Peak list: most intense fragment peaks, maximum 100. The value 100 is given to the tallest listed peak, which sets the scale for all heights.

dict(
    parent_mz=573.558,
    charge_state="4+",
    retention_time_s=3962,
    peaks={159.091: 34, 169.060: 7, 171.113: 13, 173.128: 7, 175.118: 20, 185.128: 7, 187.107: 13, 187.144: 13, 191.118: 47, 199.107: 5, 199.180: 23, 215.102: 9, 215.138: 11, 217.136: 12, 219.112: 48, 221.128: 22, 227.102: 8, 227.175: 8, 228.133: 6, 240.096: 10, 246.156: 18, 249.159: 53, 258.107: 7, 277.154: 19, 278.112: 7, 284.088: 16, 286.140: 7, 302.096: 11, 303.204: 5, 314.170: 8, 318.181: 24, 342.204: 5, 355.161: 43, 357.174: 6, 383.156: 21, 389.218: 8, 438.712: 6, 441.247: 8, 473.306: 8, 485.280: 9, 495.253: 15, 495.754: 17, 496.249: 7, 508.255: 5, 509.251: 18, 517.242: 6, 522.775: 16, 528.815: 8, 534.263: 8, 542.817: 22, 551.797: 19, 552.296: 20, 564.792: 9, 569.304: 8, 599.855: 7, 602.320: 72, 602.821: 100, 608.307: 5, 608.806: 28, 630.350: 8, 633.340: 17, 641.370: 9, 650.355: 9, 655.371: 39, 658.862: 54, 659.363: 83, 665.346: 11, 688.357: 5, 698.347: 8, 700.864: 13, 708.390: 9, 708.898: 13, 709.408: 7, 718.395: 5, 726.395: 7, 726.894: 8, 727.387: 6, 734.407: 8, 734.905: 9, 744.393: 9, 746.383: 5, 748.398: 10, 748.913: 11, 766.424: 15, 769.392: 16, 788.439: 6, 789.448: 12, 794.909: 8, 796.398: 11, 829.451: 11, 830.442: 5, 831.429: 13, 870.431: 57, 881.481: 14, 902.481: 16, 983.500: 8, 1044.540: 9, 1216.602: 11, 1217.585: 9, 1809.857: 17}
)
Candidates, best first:
* DVIRRPTFVPQWYVQQMK	probable, 90%
Monoisotopic mass: 2290.2045 Da
Explained intensity: 12%
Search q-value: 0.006
Explained peaks:
- 159.09: imm(W)
- 187.11: a2
- 215.10: b2
- 517.24: y4-NH3
- 534.26: y4
- 542.82: b9(2+)
- 569.30: p-NH3(4+)
- 633.34: y5
- 655.37: b11(2+)
- 748.40: b12(2+)
- 769.39: y12-NH3(2+)
- 796.40: y6

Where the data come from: The sample comes from Homo sapiens. The sample: strain: HEK293; material: cell lysate; extract: GFP-Trap affinity pull-down. Proteolysis was carried out with trypsin. Measured on Q Exactive HF-X (HCD).